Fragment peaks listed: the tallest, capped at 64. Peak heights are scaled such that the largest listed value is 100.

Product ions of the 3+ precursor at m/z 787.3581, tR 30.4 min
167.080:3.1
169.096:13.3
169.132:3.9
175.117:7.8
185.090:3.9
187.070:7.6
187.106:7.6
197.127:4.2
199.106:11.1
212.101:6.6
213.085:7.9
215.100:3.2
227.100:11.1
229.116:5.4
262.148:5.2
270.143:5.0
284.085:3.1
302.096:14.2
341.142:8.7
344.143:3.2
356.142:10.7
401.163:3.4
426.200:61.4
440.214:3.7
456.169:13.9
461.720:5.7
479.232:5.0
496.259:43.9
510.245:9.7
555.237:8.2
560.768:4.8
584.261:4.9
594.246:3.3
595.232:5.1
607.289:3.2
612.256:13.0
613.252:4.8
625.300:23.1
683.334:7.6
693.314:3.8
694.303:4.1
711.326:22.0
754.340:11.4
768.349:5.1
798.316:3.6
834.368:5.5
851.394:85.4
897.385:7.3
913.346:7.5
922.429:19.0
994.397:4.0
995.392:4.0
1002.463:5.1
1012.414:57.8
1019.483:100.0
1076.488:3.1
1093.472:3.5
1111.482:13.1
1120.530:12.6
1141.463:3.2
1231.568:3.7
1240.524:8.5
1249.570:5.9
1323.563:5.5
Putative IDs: {"VPNEDGVGEDVETPAPEEPHSR": "65%", "PVNEDGVGEDVETPAPEEPHSR": "35%"}
Two adjacent residues could be the other way round.
Peaks accounted for (top candidate):
mz,ion
169.096,PA internal
169.132,a2
175.117,y1
187.070,GE internal
187.106,DV-28 internal
197.127,b2
199.106,TP internal
212.101,PN internal
215.100,DV internal
227.100,PE internal
229.116,VE internal
262.148,y2
270.143,TPA internal
284.085,EDG-18 internal
302.096,EDG internal
341.142,PNE internal
344.143,EDV internal
356.142,PEE internal
401.163,EDGV internal
426.200,y7^2+
440.214,b4
456.169,PNED internal
461.720,y8^2+
479.232,y4-17
496.259,y4
510.245,y9^2+
555.237,b5
560.768,y10^2+
584.261,a6
594.246,b6-18
595.232,b6-17
607.289,y5-18
612.256,b6
625.300,y5
683.334,a7
693.314,b7-18
694.303,b7-17
711.326,b7
754.340,y6
768.349,b8
834.368,y7-17
851.394,y7
897.385,b9
922.429,y8
994.397,b10-18
995.392,b10-17
1002.463,y9-17
1012.414,b10
1019.483,y9
1093.472,b21^2+
1111.482,b11
1120.530,y10
1231.568,y11-18
1240.524,b12
1249.570,y11
1323.563,b13-18

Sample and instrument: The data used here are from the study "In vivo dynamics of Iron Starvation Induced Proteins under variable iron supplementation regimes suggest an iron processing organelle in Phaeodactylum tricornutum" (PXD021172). Derived from Phaeodactylum tricornutum. Conditions of this sample: material: cells. The digesting enzyme was trypsin. The instrument in this experiment was Q Exactive Plus.